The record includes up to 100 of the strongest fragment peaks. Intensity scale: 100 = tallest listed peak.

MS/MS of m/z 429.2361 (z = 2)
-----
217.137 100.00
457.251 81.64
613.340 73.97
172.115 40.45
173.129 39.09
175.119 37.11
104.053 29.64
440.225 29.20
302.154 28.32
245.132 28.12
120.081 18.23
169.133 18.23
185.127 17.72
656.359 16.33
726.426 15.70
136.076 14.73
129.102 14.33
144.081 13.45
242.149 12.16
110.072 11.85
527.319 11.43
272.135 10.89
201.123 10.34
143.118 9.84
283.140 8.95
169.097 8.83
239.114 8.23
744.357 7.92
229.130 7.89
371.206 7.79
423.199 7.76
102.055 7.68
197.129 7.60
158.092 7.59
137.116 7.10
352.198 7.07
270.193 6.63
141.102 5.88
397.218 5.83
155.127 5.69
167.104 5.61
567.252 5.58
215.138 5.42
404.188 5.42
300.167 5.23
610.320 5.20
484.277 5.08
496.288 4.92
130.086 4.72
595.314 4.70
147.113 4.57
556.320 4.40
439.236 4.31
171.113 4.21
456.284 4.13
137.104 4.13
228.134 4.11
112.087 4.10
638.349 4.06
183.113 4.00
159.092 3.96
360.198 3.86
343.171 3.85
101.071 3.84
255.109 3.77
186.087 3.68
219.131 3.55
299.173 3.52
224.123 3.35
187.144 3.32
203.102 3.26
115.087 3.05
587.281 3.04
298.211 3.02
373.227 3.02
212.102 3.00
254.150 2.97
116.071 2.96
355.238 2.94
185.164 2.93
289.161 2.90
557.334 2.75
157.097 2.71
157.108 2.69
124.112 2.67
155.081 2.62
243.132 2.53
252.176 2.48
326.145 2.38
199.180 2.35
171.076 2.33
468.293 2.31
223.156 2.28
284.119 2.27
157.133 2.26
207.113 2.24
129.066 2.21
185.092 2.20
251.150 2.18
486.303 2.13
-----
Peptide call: MLGVPANR
Probability correct: 0.99
PTMs: none
Error: -1.5 ppm
Bond coverage: 7 of 7
Protein match: Xanthine dehydrogenase/oxidase (XDH, P47989)
Position in protein: 780-787
Taxon: Homo sapiens
Measured neutral mass: 856.458 Da
Stretches of unproven order: none
Ions assigned: 104.05 imm(M) | 112.09 imm(R-NH3) | 129.10 int. GV-CO | 141.10 int. PA-CO | 143.12 int. LG-CO | 157.10 int. GV | 157.11 y(1)-H2O | 158.09 y(1)-NH3 | 169.10 int. PA | 169.13 int. VP-CO | 171.11 int. LG | 175.12 y(1) | 186.09 int. AN | 197.13 int. VP | 217.14 a(2) | 229.13 y(4)^2 | 245.13 b(2) | 254.15 int. GVP | 272.14 y(2)-NH3 | 283.14 int. PAN | 289.16 y(2) | 302.15 b(3) | 343.17 y(3)-NH3 | 360.20 y(3) | 440.23 y(4)-NH3 | 457.25 y(4) | 556.32 y(5) | 613.34 y(6) | 726.43 y(7)

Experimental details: The sample derives from Homo sapiens. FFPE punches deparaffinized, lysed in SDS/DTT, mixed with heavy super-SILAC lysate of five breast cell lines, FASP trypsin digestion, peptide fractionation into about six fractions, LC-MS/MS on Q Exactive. Proteolytic enzyme: trypsin. Fragmentation technique: HCD.